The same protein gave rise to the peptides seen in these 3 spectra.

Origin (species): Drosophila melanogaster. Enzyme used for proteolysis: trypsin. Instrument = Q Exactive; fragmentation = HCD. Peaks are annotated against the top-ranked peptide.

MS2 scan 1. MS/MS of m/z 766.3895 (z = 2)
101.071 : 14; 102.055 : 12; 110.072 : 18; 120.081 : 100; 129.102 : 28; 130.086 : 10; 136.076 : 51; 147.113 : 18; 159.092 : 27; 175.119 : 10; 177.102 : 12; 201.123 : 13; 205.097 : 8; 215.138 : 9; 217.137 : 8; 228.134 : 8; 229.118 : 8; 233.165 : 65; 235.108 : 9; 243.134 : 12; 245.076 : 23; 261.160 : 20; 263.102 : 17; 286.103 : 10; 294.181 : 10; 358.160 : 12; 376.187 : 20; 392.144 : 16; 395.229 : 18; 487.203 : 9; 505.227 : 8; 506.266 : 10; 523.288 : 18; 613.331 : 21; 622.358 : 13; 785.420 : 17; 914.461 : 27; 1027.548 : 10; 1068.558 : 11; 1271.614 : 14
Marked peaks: 147.11 y1+ +K; 294.18 y2+ +F; 395.23 y3+ +T; 523.29 y4+ +Q; 622.36 y5+ +V; 785.42 y6+ +Y; 914.46 y7+ +E; 1027.55 y8+ +I; 1271.61 y10+ +DE; 261.16 b2+ +IF; 376.19 b3+ +D; 505.23 b4+ +E; 129.10 y1-H2O+; 130.09 y1-NH3+; 506.27 y4-NH3+; 233.17 a2+; 215.14 int. EI-CO; 228.13 int. VQ; 235.11 int. FD-CO; 243.13 int. EI; 245.08 int. DE; 263.10 int. FD; 358.16 int. DEI; 392.14 int. FDE; 487.20 int. DEIE; 101.07 immonium Q; 102.06 immonium E; 120.08 immonium F; 136.08 immonium Y
First choice: IFDEIEYVQTFK
Confidence: very high, 99%

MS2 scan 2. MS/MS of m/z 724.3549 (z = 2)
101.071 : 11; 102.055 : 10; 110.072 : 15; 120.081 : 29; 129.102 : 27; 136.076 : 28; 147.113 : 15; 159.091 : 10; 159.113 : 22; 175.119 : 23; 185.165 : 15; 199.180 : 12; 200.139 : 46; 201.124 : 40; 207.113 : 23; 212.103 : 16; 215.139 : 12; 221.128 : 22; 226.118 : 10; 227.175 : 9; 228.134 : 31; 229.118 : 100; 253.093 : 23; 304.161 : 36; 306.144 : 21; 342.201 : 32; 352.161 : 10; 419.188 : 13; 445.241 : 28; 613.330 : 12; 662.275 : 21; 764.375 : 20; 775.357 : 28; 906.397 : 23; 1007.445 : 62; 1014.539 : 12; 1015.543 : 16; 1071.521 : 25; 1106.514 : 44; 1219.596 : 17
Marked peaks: 175.12 y1+ +R; 304.16 y2+ +E; 419.19 y3+ +D; 662.28 y5+ +QD; 775.36 y6+ +I; 906.40 y7+ +M; 1007.45 y8+ +T; 1106.51 y9+ +V; 1219.60 y10+ +I; 229.12 b2+ +VE; 342.20 b3+ +I; 201.12 a2+; 101.07 immonium Q; 102.06 immonium E
First choice: VEIVTMIQDDER
Confidence: high, 90%

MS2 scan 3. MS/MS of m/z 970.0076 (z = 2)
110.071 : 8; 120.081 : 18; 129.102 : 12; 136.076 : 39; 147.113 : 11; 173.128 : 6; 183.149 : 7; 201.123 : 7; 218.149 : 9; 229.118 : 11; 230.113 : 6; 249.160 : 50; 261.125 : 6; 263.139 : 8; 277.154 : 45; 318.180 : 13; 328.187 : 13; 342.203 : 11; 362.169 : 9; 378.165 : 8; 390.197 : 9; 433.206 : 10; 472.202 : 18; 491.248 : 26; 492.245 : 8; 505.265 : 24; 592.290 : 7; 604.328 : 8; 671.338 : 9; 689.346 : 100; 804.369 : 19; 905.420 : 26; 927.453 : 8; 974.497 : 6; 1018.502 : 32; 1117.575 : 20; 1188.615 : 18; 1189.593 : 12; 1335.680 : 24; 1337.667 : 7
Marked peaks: 147.11 y1+ +K; 218.15 y2+ +A; 390.20 y4+ +GD; 491.25 y5+ +T; 592.29 y6+ +T; 689.35 y7+ +P; 804.37 y8+ +D; 905.42 y9+ +T; 1018.50 y10+ +L; 1117.58 y11+ +V; 1188.62 y12+ +A; 1335.68 y13+ +F; 277.15 b2+ +YL; 505.27 b4+ +LD; 604.33 b5+ +V; 129.10 y1-H2O+; 201.12 y2-NH3+; 671.34 y7-H2O+; 249.16 a2+; 229.12 int. LD; 318.18 int. VFA; 328.19 int. LDV; 342.20 int. LLD; 362.17 int. DVF; 433.21 int. DVFA; 472.20 int. PTTGD; 120.08 immonium F; 136.08 immonium Y
First choice: YLLDVFAVLTDPTTGDAK
Confidence: very high, 99%

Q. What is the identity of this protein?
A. Serine/threonine-protein phosphatase 4 regulatory subunit 3 (flfl, Q9VFS5).

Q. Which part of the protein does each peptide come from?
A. VEIVTMIQDDER (302-313), YLLDVFAVLTDPTTGDAK (314-331), IFDEIEYVQTFK (613-624).

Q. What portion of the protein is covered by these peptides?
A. 42 of 980 residues, which is 4%.